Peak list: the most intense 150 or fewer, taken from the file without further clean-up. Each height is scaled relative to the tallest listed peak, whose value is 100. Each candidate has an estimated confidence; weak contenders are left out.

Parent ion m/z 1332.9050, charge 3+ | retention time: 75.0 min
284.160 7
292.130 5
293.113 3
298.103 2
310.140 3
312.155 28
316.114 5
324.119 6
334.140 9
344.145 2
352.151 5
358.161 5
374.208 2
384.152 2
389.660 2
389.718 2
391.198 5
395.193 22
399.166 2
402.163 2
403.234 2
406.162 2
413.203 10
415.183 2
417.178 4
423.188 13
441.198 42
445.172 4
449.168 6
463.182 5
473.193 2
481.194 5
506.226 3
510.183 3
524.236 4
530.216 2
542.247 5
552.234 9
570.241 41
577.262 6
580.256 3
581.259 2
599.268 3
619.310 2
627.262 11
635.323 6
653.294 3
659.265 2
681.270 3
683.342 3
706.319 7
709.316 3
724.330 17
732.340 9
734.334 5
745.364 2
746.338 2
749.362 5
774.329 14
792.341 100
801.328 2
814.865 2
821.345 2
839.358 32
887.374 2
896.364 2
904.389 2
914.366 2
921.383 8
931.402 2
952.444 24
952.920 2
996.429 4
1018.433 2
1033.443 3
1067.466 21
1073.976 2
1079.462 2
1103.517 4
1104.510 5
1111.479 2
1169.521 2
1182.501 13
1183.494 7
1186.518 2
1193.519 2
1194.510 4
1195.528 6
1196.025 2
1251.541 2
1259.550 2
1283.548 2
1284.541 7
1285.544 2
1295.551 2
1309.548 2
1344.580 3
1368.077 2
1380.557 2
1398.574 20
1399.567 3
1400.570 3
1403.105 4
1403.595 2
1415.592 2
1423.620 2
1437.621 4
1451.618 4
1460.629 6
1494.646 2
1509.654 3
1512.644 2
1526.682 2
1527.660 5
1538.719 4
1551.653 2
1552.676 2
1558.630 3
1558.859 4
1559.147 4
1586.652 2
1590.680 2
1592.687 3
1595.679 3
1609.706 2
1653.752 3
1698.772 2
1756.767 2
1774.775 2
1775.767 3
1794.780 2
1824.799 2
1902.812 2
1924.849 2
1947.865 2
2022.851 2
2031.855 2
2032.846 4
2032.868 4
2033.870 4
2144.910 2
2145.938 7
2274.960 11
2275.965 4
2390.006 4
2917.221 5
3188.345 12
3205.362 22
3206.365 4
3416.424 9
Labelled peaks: 792.341 [y7]; 441.198 [int EPDV]; 570.241 [int PDVEE]; 839.358 [b7]; 312.155 [int PDV]; 952.444 [b8]; 3205.362 [b28]; 1067.466 [b9]; 1398.574 [b12]; 724.330 [b6]; 774.329 [y7-H2O]; 1182.501 [b10]; 3188.345 [b28-NH3]; 627.262 [int PDVEEG]; 334.140 [b3]; 921.383 [y8]; 706.319 [b6-H2O]; 2145.938 [b18]; 577.262 [b5]; 449.168 [b4]; 358.161 [int VEE]; 463.182 [y4-H2O]; 481.194 [y4]; 352.151 [y3]; 391.198 [int FDK]; 316.114 [int EEG]; 3206.365 [b28 13C]; 2032.868 [b17]; 2033.870 [b17 13C]; 1399.567 [b12 13C]; 1509.654 [b13-NH3]; 1400.570 [b12 13C2]; 1775.767 [b15 13C]; 506.226 [int DFDK]; 580.256 [y5]; 402.163 [int SEAN]; 1283.548 [b11]; 1380.557 [b12-H2O]; 344.145 [int DID]; 298.103 [int EEG-H2O]; 1526.682 [b13]; 1494.646 [b26-NH3^2]; 415.183 [int VEEG]; 821.345 [b7-H2O]; 406.162 [int FEE]; 1079.462 [y10]; 1609.706 [b14-H2O]; 1774.775 [b15]; 581.259 [y5 13C]; 1186.518 [b20-NH3^2]; 1756.767 [b15-H2O]
Possible identities:
#1 ADFDKFDIDDTDKTFEELENQSEANSAEPDVEEGF (0.99)
PTMs: none
Chemical formula: C171H246N40O71
Monoisotopic mass: 3995.6869 Da
Precursor mass error: +1.6 ppm
Bonds covered: 20 of 34
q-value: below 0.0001
Precursor neutral mass: 3995.693 Da
Stretches of unproven order: A1-F3, T14-F15, E19-N25, S26-A27, P29-D30, E33-F35

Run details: Conditions of this sample: organism: Treponema phagedenis; material: cell pellet. The proteins had been digested by trypsin. Instrument of acquisition: Q Exactive.